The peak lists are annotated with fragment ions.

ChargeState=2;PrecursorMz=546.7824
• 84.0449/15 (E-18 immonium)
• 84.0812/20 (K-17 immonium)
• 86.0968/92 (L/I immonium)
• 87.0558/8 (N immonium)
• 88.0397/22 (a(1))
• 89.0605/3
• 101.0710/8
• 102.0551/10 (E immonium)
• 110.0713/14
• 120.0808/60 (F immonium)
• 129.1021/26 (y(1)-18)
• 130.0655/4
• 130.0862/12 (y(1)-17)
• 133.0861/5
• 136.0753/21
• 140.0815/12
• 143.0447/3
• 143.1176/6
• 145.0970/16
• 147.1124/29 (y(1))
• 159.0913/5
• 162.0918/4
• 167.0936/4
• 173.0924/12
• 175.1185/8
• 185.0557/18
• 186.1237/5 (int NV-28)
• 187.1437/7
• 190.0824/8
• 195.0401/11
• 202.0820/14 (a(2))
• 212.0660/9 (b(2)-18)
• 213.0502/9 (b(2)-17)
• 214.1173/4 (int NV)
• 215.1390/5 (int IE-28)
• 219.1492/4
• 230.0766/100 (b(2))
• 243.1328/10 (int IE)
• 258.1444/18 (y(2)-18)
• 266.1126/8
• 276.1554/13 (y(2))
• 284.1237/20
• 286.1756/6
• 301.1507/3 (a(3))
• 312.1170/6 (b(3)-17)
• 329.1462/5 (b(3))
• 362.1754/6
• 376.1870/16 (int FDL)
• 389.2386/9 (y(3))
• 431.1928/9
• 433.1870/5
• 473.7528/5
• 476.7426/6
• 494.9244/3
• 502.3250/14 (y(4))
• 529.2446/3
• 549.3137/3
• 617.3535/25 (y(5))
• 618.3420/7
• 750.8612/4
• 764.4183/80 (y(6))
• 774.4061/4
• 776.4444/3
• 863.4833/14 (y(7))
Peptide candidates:
* DNVFDLIEK (99%)
Mods: none
Elemental formula: C49H77N11O17
Calculated monoisotopic mass: 1091.5499 Da
Mass error: +0.3 ppm
Protein match: Peptidase family M16 domain protein (Fjoh_2012, A5FIC9)
Species: Flavobacterium johnsoniae
Observed mass: 1091.550 Da
Order not shown by the fragments: D1-N2

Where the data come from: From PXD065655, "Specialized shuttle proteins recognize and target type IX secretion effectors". Sample organism: Flavobacterium johnsoniae. Recorded for this sample: strain: CJ1827 (streptomycin-resistant derivative of ATCC 17061); material: cell lysate; medium: Casitone Yeast Extract (CYE); extract: anti-GFP co-immunoprecipitation after DSSO cross-linking. Proteolysis was carried out with trypsin. Mass spectrometer: Q Exactive Plus. The peak lists were processed by MaxQuant, which moves fragments of known charge to their 1+ m/z.